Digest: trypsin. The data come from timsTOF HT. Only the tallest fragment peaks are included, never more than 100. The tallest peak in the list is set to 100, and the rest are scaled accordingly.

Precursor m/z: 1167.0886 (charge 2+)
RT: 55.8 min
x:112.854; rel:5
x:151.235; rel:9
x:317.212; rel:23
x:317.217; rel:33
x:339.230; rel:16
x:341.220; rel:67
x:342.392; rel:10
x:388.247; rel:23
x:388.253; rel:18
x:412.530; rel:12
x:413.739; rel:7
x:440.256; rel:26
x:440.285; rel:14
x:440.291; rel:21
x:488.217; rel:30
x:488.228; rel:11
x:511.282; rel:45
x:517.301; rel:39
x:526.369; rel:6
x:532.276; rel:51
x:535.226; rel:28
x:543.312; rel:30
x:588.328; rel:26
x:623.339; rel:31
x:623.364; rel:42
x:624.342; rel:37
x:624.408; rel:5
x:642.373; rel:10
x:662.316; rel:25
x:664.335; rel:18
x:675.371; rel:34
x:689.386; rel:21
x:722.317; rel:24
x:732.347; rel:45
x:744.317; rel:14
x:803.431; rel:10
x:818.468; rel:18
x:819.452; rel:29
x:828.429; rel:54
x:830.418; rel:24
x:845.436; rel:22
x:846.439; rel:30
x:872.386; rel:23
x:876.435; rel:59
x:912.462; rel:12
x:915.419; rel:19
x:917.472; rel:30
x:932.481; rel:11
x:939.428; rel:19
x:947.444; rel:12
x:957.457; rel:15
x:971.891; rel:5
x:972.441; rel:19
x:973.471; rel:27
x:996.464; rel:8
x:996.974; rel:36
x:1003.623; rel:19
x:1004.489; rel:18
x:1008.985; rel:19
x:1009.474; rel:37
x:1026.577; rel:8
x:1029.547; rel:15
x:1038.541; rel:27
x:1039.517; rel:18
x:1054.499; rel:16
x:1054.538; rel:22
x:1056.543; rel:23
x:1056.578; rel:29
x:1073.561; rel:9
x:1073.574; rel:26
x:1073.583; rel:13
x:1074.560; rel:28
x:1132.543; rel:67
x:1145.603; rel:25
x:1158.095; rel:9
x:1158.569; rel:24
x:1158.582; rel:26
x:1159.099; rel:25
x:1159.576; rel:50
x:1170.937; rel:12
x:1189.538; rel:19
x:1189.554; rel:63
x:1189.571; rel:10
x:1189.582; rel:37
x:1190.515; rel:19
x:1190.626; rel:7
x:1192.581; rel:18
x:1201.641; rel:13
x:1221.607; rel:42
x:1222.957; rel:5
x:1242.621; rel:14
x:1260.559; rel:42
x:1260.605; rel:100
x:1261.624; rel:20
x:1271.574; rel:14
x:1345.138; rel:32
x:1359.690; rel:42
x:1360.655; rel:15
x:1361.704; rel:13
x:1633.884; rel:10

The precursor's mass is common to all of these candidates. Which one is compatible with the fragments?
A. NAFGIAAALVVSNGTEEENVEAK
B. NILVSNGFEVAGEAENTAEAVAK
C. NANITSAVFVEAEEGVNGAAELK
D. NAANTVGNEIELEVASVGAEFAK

Pick B, NILVSNGFEVAGEAENTAEAVAK. The counts of b and y ions that match are 2 for A, 18 for B, 2 for C and 1 for D.

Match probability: 0.99
Fragment annotation:
- y3, 317.217
- b3, 341.220
- y4, 388.253
- b4, 440.285
- y5, 517.301
- y6, 588.328
- b6-H2O, 623.339
- b6-NH3, 624.342
- y7, 689.386
- y8, 803.431
- b8-NH3, 828.429
- b8, 845.436
- y9, 932.481
- y19++, 947.444
- b9-NH3, 957.457
- y20++, 996.974
- b10-NH3, 1056.543
- b10, 1073.561
- y11, 1132.543
- precursor-H2O++, 1158.095
- precursor-NH3++, 1158.569
- y12, 1189.571
- b12, 1201.641
- y13, 1260.605
- y14, 1359.690